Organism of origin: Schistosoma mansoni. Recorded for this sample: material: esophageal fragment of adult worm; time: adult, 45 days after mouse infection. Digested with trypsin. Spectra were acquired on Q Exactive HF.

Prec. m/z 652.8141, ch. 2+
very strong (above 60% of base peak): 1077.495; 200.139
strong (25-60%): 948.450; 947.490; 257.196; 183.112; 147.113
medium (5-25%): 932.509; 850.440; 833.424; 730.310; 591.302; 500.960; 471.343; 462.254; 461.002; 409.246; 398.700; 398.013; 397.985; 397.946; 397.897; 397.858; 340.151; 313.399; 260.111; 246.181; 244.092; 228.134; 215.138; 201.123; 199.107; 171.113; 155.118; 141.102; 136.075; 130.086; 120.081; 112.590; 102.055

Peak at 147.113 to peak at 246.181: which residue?
A difference of 99.068 is observed; it matches valine (V), residue mass 99.068.

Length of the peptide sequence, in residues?
Residue count: 11.

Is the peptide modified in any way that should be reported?
No modifications to list.

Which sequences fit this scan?
NIEDLEESEVK
Chance of being right: 99%

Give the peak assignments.
147.11 y1+, 246.18 y2+, 462.25 y4+, 591.30 y5+, 833.42 y7+, 948.45 y8+, 1077.50 y9+, 228.13 b2+, 130.09 y1-NH3+, 340.15 b3-NH3+, 200.14 a2+, 102.06 imm E

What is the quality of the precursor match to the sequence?
The expected m/z is 652.8144, making the error -0.5 ppm.

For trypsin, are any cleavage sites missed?
It has none.

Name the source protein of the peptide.
FERM domain-containing protein (A0A5K4F1E6), residues 449 to 459.

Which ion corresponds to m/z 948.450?
Peak at m/z 948.450, assigned y8+: the last 8 residues (DLEESEVK), charge 1+.